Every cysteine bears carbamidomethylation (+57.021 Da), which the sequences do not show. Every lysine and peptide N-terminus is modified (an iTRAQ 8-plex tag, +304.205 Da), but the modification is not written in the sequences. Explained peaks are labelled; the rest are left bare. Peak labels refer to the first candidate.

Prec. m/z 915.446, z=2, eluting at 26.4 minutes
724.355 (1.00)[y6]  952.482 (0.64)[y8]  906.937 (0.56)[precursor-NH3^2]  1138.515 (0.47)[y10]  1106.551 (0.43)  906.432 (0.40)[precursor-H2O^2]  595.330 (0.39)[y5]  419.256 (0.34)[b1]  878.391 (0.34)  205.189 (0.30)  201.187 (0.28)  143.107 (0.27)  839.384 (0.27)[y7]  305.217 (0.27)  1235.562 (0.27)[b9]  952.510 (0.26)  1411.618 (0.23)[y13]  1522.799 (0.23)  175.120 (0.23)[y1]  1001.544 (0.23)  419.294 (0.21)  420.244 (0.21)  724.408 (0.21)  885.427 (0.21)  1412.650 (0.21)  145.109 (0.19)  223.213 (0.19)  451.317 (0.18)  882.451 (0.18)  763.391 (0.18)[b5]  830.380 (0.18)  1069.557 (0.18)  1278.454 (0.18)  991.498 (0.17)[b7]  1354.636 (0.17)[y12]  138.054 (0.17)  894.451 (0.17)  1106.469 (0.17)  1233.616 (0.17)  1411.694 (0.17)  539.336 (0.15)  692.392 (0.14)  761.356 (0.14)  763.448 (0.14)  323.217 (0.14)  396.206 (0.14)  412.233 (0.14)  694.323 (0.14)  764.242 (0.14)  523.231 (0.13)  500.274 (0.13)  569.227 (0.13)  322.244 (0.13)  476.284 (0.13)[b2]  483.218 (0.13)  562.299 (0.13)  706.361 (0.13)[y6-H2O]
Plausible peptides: {"NGSEADIDEGLYSR": 0.99}
Modifications: only the fixed ones
Calculated monoisotopic mass: 1828.8746 Da
Explained intensity: 41%
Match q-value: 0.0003
Protein: Ubiquitin-like modifier-activating enzyme 1 (UBA1, A0ABI7WAR7)
Position in protein: 58-71
Taxon: Felis catus
Observed mass: 1828.877 Da

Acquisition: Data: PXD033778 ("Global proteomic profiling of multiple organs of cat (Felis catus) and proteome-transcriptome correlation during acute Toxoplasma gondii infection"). The analysed material came from Felis catus. Experimental condition: time: 7 days post-infection. Digestion protease: trypsin. MS/MS acquired on TripleTOF 5600.